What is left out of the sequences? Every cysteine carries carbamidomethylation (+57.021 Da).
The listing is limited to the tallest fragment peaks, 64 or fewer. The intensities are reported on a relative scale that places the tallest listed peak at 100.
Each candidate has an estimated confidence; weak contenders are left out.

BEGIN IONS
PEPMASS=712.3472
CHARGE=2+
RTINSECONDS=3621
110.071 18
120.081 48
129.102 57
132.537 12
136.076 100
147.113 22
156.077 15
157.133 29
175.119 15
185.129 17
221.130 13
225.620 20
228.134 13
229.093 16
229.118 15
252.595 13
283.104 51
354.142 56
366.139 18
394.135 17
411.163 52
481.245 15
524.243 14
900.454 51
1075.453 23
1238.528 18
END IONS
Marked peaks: {"136.08": "imm(Y)", "129.10": "y1-H2O", "354.14": "b4", "411.16": "b5", "283.10": "b3", "900.45": "y7", "147.11": "y1", "394.14": "b5-NH3", "229.12": "VE internal", "524.24": "b6"}
Peptide matches:
1) [Gln->pyro-Glu]-QGNAGIVEYAYQK [highly likely, 90%]
Modified residues: cyclisation to pyroglutamate on the N-terminus | Elemental formula: C64H94N16O21 | Theoretical neutral mass: 1422.6779 Da | Precursor mass error: +1.3 ppm | Neutral mass: 1422.680 Da

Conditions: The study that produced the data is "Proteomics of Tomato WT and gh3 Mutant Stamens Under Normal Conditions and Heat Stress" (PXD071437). This sample is of Solanum lycopersicum origin. Proteomes of tomato Micro-Tom wild type and gh3 mutant stamens are compared. Stamens from 10 mm buds were sampled under normal conditions and after 5 days of heat stress. The design tests genotype and heat effects. Protein cleavage by trypsin. For these measurements the instrument was Q Exactive.